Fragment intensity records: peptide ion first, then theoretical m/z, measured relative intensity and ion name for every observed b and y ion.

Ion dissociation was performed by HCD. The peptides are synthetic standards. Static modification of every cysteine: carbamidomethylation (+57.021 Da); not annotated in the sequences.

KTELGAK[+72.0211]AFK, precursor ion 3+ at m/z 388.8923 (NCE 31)
147.113 / 10000 "y1";
180.100 / 162 "b3^2";
183.113 / 374 "y3^2";
230.150 / 691 "b2";
236.642 / 113 "b4^2";
265.153 / 106 "b5^2";
283.171 / 1188 "y4^2";
294.181 / 2788 "y2";
318.689 / 502 "y5^2";
347.200 / 617 "y6^2";
359.193 / 2493 "b3";
365.218 / 3958 "y3";
400.729 / 234 "b7^2";
403.742 / 133 "y7^2";
436.248 / 121 "b8^2";
468.263 / 49 "y8^2";
472.277 / 1080 "b4";
529.298 / 1931 "b5";
565.334 / 4734 "y4";
600.335 / 844 "b6";
636.372 / 1608 "y5";
693.393 / 1870 "y6";
800.451 / 145 "b7";
806.477 / 104 "y7";
871.488 / 17 "b8"

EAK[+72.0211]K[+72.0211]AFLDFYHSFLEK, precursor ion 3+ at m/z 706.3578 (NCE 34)
147.113 / 5483 "y1";
201.087 / 1292 "b2";
276.155 / 3457 "y2";
380.703 / 1965 "y6^2";
389.239 / 1841 "y3";
401.203 / 4841 "b3";
535.769 / 1580 "y8^2";
536.308 / 2251 "y4";
593.282 / 2302 "y9^2";
623.340 / 5278 "y5";
649.824 / 4626 "y10^2";
672.356 / 840 "b5";
723.359 / 2448 "y11^2";
758.877 / 4290 "y12^2";
760.399 / 7695 "y6";
858.935 / 856 "y13^2";
923.462 / 5176 "y7";
1070.531 / 4316 "y8";
1185.557 / 10000 "y9";
1298.642 / 4287 "y10";
1445.710 / 2206 "y11";
1516.747 / 994 "y12"

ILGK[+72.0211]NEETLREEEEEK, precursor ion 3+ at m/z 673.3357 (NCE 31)
147.113 / 1647 "y1";
227.175 / 1572 "b2";
276.155 / 1738 "y2";
284.197 / 98 "b3";
405.198 / 319 "y3";
534.241 / 373 "y4";
581.783 / 112 "y9^2";
646.304 / 651 "y10^2";
663.283 / 139 "y5";
710.826 / 420 "y11^2";
727.398 / 121 "b6";
742.883 / 170 "b12^2";
767.847 / 1366 "y12^2";
792.326 / 179 "y6";
807.404 / 248 "b13^2";
867.905 / 789 "y13^2";
896.416 / 10000 "y14^2";
948.427 / 108 "y7";
952.958 / 2976 "y15^2";
1061.511 / 74 "y8";
1162.559 / 265 "y9";
1291.601 / 101 "y10";
1534.687 / 131 "y12"

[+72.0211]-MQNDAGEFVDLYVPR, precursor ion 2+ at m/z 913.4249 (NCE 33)
175.119 / 4719 "y1";
272.172 / 10000 "y2";
371.240 / 5884 "y3";
534.303 / 2115 "y4";
647.388 / 3848 "y5";
762.414 / 4170 "y6";
861.483 / 2534 "y7";
1008.551 / 3433 "y8";
1137.594 / 1475 "y9";
1194.615 / 7983 "y10";
1265.652 / 3494 "y11";
1380.679 / 2549 "y12";
1494.722 / 1127 "y13"